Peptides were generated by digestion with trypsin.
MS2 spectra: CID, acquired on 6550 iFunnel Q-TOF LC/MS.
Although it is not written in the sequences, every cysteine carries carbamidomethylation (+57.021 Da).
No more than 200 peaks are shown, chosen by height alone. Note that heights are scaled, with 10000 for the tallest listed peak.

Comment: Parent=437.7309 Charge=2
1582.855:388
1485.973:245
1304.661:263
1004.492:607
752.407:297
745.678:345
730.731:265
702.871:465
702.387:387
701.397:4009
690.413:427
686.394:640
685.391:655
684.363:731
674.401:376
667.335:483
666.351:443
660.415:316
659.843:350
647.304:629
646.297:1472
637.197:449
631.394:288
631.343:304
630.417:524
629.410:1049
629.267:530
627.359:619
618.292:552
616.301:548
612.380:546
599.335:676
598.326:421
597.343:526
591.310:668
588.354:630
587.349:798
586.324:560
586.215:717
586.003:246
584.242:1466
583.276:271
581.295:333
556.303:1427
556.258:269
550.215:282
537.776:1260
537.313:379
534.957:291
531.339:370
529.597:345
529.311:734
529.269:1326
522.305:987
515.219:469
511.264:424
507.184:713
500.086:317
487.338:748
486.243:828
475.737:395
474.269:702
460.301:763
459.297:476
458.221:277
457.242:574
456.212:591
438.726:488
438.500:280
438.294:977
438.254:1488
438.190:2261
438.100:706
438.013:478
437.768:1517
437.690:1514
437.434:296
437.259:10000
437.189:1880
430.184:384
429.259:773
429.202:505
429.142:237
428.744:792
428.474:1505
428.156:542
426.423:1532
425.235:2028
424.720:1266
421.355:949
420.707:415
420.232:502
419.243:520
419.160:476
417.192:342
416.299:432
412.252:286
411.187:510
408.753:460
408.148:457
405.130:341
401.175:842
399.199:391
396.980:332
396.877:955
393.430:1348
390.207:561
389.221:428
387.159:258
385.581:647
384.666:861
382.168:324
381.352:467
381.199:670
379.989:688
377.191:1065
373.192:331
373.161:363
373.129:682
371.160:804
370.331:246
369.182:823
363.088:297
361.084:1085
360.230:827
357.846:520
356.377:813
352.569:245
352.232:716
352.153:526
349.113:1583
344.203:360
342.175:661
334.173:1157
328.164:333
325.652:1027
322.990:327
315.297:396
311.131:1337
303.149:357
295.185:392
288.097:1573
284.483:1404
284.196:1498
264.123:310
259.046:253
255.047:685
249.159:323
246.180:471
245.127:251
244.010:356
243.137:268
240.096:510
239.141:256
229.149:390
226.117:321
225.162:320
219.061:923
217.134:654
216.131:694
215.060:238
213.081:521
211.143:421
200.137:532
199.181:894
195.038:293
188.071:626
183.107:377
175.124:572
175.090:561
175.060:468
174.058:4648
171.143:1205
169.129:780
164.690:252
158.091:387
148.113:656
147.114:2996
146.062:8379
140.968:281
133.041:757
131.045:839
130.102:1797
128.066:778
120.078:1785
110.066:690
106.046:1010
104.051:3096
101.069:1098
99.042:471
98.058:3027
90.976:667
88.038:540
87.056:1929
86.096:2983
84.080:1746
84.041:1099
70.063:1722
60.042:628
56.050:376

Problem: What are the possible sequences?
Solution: (+42.01)-MNLNNVK [probable, 90%]

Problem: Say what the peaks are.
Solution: 147.114 y1, 246.180 y2, 360.230 y3, 474.269 y4, 587.349 y5, 701.397 y6, 174.058 b1, 288.097 b2, 629.267 b5, 457.242 y4-NH3, 684.363 y6-NH3, 146.062 a1, 373.192 a3, 328.164 internal-NNV, 342.175 internal-NLN, 84.080 imm(K-NH3), 86.096 imm(L/I), 87.056 imm(N), 104.051 imm(M), 175.060 b1+i, 588.354 y5+i

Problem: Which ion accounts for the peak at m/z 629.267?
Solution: The ion b5 accounts for m/z 629.267: the first 5 residues (MNLNN), charge 1+.